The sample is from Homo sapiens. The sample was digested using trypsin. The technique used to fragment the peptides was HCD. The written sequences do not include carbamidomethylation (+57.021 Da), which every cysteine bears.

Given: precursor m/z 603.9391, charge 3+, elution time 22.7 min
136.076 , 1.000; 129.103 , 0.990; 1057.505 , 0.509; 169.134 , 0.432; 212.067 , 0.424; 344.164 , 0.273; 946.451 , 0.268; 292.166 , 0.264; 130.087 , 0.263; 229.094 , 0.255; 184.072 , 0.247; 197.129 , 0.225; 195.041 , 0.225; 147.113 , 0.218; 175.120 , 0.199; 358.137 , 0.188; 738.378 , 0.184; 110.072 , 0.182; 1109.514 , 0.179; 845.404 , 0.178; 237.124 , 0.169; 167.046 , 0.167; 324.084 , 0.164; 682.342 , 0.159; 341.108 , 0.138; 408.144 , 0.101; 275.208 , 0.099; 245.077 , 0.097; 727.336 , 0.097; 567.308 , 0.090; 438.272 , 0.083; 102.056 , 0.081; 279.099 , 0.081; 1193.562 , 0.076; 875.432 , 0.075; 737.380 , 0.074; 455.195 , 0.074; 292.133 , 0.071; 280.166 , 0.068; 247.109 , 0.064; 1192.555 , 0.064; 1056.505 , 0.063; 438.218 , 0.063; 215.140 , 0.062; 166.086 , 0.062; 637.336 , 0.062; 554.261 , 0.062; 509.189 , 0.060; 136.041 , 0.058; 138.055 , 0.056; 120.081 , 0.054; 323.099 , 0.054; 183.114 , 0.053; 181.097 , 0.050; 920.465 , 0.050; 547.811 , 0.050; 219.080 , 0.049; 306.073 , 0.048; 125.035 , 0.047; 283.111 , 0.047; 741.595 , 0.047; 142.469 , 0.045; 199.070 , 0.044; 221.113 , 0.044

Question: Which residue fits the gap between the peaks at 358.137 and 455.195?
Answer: The gap amounts to 97.058; the matching residue is proline (P) at residue mass 97.053.

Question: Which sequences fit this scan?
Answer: NNEPVM(+15.99)YTYDEYKK
Estimated probability: 99%
Alternative assignments: none

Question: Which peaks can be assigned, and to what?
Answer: 102.056 (immonium E), 129.103 (y1-H2O), 130.087 (y1-NH3), 136.076 (immonium Y), 147.113 (y1), 212.067 (b2-NH3), 229.094 (b2), 275.208 (y2), 341.108 (b3-NH3), 344.164 (int. PVM(+15.99)), 358.137 (b3), 408.144 (int. YDE), 438.272 (y3), 455.195 (b4), 509.189 (int. TYDE), 554.261 (b5), 567.308 (y4), 682.342 (y5), 845.404 (y6), 946.451 (y7), 1109.514 (y8), 1192.555 (y9-CH4SO), 1193.562 (y9-CH4SO M+1)

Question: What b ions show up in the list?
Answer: b2, b3, b4 and b5.

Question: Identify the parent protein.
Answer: Collagen alpha-1(VIII) chain (COL8A1, P27658), residues 681 to 694.